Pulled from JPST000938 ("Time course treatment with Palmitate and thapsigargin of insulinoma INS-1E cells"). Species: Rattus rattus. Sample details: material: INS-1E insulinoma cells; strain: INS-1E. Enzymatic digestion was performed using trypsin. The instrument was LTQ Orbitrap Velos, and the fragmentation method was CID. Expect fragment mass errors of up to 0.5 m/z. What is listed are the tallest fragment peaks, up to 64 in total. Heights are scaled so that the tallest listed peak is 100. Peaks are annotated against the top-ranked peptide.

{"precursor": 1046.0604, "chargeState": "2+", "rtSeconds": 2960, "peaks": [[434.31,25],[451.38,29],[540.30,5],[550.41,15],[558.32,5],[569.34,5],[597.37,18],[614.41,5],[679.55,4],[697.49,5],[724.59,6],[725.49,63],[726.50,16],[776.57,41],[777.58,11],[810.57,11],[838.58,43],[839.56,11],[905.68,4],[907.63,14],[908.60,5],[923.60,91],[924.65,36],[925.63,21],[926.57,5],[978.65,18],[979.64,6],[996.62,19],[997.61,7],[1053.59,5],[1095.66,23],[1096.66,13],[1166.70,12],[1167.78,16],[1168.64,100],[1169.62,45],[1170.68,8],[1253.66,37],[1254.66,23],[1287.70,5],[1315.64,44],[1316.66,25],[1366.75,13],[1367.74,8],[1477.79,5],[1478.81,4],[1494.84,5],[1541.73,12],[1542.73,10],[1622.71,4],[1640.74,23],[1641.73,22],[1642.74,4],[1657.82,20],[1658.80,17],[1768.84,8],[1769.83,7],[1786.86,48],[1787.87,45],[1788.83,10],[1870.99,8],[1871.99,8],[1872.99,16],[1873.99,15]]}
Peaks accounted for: 451.38 -> y1 +K(itraq8) | 550.41 -> y2 +V | 679.55 -> y3 +E | 776.57 -> y4 +P | 923.60 -> y5 +F | 1095.66 -> y7 +GD | 1166.70 -> y8 +A | 1253.66 -> y9 +S | 1366.75 -> y10 +I | 1494.84 -> y11 +Q | 1657.82 -> y12 +Y | 434.31 -> b1 +(itraq8)-E | 597.37 -> b2 +Y | 725.49 -> b3 +Q | 838.58 -> b4 +I | 996.62 -> b6 +SA | 1053.59 -> b7 +G | 1168.64 -> b8 +D | 1315.64 -> b9 +F | 1541.73 -> b11 +PE | 1640.74 -> b12 +V | 905.68 -> y5-18 | 1477.79 -> y11-17 | 907.63 -> b5-18 | 978.65 -> b6-18 | 1622.71 -> b12-18 | 569.34 -> a2 | 697.49 -> a3 | 810.57 -> a4 | 1287.70 -> a9 | 726.50 -> b3 isotope | 777.58 -> y4 isotope | 839.56 -> b4 isotope | 924.65 -> y5 isotope | 997.61 -> b6 isotope | 1096.66 -> y7 isotope | 1169.62 -> b8 isotope | 1254.66 -> y9 isotope | 1316.66 -> b9 isotope | 1367.74 -> y10 isotope | 1478.81 -> y11-17 isotope | 1542.73 -> b11 isotope | 1641.73 -> b12 isotope | 1658.80 -> y12 isotope
Interpretation: (itraq8)-EYQISAGDFPEVK(itraq8)
Estimated probability: 99%
Competing matches: none in contention
Monoisotopic mass: 2090.1145 Da; Precursor mass error: -4.0 ppm; Measured neutral mass: 2090.106 Da; Residues the ladder does not order: none